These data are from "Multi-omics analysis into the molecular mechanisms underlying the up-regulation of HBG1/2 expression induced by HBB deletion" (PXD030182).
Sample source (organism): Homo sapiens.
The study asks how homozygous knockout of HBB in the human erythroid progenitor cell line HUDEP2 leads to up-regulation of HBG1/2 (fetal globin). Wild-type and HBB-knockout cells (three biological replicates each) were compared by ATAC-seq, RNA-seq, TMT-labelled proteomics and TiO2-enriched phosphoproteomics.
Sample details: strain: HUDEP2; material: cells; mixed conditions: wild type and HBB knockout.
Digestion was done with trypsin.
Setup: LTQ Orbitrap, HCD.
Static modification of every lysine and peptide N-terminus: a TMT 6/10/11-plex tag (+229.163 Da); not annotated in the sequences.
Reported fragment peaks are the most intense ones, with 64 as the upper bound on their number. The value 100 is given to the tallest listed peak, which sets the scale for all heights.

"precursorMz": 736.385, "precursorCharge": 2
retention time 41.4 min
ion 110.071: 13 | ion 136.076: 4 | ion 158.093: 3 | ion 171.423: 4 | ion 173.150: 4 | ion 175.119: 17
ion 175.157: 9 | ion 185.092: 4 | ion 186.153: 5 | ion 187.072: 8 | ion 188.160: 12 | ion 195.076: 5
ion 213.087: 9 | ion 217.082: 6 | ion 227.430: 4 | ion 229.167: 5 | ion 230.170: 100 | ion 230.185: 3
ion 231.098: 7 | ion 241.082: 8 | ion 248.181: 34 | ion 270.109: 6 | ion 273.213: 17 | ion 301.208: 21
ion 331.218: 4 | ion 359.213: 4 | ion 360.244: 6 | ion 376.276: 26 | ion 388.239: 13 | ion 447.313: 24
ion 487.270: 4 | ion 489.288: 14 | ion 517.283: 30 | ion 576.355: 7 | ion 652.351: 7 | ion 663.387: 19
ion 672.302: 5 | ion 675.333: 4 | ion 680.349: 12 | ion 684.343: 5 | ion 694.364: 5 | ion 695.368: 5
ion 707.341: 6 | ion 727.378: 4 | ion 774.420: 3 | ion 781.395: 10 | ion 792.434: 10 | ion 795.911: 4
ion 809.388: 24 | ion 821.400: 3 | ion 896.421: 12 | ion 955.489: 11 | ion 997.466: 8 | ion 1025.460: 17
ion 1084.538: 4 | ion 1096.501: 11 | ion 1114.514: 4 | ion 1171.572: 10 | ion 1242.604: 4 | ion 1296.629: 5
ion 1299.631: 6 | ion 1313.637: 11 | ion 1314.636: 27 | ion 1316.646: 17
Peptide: ASEYESEAK
Match confidence: fairly confident, 90%
Modifications: only the fixed ones
Share of listed intensity explained: 60%
Species: Homo sapiens
Annotation: 230.17 is tag ion; 517.28 is b3; 376.28 is y1; 809.39 is b5; 447.31 is y2; 301.21 is b1; 663.39 is y4; 1025.46 is b7; 273.21 is a1; 489.29 is a3; 388.24 is b2; 680.35 is b4; 896.42 is b6; 955.49 is y6; 1096.50 is b8; 792.43 is y5; 781.40 is a5; 1171.57 is y8; 997.47 is a7; 576.36 is y3; 652.35 is a4; 217.08 is internal SE; 360.24 is a2; 727.38 is precursor-18^2; 136.08 is imm. Y; 1084.54 is y7; 774.42 is y5-18